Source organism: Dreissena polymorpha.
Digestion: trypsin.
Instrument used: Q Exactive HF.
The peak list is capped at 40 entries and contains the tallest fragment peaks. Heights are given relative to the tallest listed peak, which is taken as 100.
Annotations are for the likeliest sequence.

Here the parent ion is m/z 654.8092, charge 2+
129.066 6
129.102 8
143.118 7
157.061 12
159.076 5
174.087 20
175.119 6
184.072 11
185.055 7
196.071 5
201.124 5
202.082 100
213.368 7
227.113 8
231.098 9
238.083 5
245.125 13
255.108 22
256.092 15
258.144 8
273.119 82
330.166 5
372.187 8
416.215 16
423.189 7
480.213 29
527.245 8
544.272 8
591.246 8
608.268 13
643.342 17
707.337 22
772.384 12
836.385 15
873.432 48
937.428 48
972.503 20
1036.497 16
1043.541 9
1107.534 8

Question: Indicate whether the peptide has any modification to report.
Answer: Yes. To be listed: oxidation on M10.

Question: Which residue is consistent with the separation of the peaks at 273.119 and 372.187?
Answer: The two peaks differ by 99.068; this matches valine (V), residue mass 99.068.

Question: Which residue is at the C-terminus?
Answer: Lysine [K].

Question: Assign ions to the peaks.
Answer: b2 202.082, b3 273.119, y8-CH4SO 873.432, y8 937.428, y4 480.213, y6 707.337, b3-H2O 255.108, a2 174.087, y9-CH4SO 972.503, y6-CH4SO 643.342, y4-CH4SO 416.215, y9 1036.497, y7 836.385, b3-NH3 256.092, a3 245.125, y5 608.268, y7-CH4SO 772.384, b2-H2O 184.072, y10-CH4SO 1043.541, int. TE 231.098, y1-H2O 129.102, b4 372.187, y5-NH3 591.246, y2-H2O 258.144, y5-CH4SO 544.272, y10 1107.534, y3 423.189, b2-NH3 185.055, int. VTE 330.166, int. SA 159.076, int. VT 201.124

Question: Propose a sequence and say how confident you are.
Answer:
- NSAVTEVQGM[Oxidation]EK 99%

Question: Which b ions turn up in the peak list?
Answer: b2, b3 and b4.

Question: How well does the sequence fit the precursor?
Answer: The calculated m/z equals 654.8086; accordingly, the error equals +0.9 ppm.

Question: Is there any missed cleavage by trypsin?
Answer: None present.

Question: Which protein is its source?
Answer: Apple domain-containing protein (DPMN_079642, A0A9D4BQ93), residues 100 to 111 (not unique: other genes encoding it, 1).